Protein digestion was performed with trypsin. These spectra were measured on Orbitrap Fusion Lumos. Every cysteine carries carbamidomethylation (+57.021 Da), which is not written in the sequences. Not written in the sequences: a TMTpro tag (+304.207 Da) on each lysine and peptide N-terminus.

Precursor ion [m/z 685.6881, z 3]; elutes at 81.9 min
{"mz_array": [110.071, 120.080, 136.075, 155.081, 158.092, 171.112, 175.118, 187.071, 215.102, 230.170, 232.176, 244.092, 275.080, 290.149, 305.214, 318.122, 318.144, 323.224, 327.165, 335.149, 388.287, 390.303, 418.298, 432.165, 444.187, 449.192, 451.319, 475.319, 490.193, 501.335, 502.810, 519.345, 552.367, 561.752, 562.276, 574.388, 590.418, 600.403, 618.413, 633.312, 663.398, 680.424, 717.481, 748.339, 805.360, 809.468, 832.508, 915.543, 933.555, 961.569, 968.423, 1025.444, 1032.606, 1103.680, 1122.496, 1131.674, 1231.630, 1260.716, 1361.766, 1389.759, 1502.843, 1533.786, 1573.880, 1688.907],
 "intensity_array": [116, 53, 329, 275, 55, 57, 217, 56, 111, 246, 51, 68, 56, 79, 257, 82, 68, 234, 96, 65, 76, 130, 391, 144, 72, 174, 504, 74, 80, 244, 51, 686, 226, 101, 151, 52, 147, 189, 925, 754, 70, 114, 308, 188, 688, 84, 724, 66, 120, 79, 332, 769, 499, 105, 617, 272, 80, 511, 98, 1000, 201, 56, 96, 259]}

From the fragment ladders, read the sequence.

Since the precursor at m/z 685.6881 has charge 3+, its neutral mass is 2054.042 Da.

y series, C-terminal end first, starting from the mass of water plus a proton (19.018):
y1 175.118: +156.100 = R
y2 335.149: +160.031 = C(+57.02)
y3 449.192: +114.043 = N
y4 562.276: +113.084 = L/I
y5 633.312: +71.036 = A
y6 748.339: +115.027 = D
y7 805.360: +57.021 = G
y8 968.423: +163.063 = Y
y9 1025.444: +57.021 = G
y10 1122.496: +97.052 = P
Subtract the last y ion from the whole peptide (MH+): 932.55 = a stretch of undetermined residues

The b series is read from the N-terminus and starts from a proton (1.007):
b1 418.298: +417.291 = L/I with the terminal +304.21
b2 519.345: +101.047 = T
b3 618.413: +99.068 = V
b4 717.481: +99.068 = V
b5 832.508: +115.027 = D
b6 933.555: +101.047 = T

Peptide: LTVVDTPGYGDAINCR | calculated mass: 2054.043 Da. Caveat: nothing in these steps tells L from I.

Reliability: 0.99
Assignments: 175.12 -> y1; 335.15 -> y2; 449.19 -> y3; 562.28 -> y4; 633.31 -> y5; 748.34 -> y6; 805.36 -> y7; 968.42 -> y8; 1025.44 -> y9; 1122.50 -> y10; 561.75 -> y10++; 418.30 -> b1; 519.35 -> b2; 618.41 -> b3; 717.48 -> b4; 832.51 -> b5; 933.56 -> b6; 158.09 -> y1-NH3; 318.12 -> y2-NH3; 432.17 -> y3-NH3; 501.34 -> b2-H2O; 600.40 -> b3-H2O; 915.54 -> b6-H2O; 390.30 -> a1; 590.42 -> a3; 155.08 -> int PG; 187.07 -> int DA; 215.10 -> int VD; 244.09 -> int GDA; 275.08 -> int NC; 318.14 -> int PGY; 490.19 -> int PGYGD; 136.08 -> imm. Y; 305.21 -> cleaved tag